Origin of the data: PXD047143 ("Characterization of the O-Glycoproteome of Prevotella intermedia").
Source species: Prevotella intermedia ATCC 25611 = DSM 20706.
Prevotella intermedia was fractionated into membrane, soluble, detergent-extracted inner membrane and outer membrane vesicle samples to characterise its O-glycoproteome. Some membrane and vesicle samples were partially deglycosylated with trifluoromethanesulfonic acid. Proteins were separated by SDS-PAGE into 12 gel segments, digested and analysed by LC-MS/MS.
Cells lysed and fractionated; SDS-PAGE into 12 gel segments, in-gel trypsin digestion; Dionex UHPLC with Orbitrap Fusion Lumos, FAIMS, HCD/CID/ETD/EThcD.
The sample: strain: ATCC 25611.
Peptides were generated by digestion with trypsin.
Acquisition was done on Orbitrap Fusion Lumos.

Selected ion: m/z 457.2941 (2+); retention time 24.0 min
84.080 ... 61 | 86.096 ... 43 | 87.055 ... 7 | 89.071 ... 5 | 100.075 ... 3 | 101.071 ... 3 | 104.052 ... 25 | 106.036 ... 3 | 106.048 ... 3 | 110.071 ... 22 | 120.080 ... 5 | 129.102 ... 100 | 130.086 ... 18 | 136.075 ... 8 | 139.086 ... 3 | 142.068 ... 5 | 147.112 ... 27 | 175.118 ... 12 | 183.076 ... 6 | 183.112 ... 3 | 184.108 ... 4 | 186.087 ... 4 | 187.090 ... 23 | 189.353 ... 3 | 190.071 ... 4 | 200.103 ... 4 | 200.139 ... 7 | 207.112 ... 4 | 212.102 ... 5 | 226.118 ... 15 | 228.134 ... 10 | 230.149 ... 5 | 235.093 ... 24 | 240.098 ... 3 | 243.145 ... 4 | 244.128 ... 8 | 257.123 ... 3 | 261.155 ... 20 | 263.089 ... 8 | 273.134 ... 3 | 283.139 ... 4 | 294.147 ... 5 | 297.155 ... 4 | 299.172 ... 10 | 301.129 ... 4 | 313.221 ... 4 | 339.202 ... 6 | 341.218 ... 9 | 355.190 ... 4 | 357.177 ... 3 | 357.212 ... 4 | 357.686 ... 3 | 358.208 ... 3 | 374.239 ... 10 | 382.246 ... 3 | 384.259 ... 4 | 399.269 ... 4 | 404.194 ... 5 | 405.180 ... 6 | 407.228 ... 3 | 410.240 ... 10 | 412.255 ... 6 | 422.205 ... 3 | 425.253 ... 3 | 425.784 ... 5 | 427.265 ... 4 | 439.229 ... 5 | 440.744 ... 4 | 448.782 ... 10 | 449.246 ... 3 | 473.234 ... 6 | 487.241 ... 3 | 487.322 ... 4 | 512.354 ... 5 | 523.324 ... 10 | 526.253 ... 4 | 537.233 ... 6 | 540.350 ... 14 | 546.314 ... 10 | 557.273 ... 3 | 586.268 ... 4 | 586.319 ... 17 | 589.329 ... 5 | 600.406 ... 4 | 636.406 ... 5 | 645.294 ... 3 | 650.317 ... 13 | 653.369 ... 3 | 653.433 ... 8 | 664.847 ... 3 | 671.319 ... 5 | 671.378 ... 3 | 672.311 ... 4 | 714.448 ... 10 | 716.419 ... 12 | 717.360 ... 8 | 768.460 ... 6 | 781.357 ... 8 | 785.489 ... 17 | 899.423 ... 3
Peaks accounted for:
immonium K-NH3: 84.080
immonium L/I: 86.096
immonium N: 87.055
y1-H2O: 129.102
y1-NH3: 130.086
y1: 147.112
b2-NH3: 183.112
b2: 200.139
y2-H2O: 243.145
y2-NH3: 244.128
y2: 261.155
b3-NH3: 297.155
internal ANL: 299.172
internal NLL: 341.218
y3-NH3: 357.212
y3: 374.239
a4: 399.269
b4-NH3: 410.240
internal ANLL: 412.255
b4: 427.265
parent-NH3++: 448.782
y4: 487.322
a5: 512.354
b5-NH3: 523.324
b5: 540.350
y5: 600.406
b6-NH3: 636.406
b6: 653.433
y6: 714.448
y7-NH3: 768.460
y7: 785.489
Top candidate: KANLLLNK, 0.99
Modified residues: none
Elemental formula: C41H76N12O11
Precursor error: -2.2 ppm
Share of listed intensity explained: 51%
Cleavages seen: 7 of 7
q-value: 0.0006
Precursor neutral mass: 912.574 Da
Residues the ladder does not order: none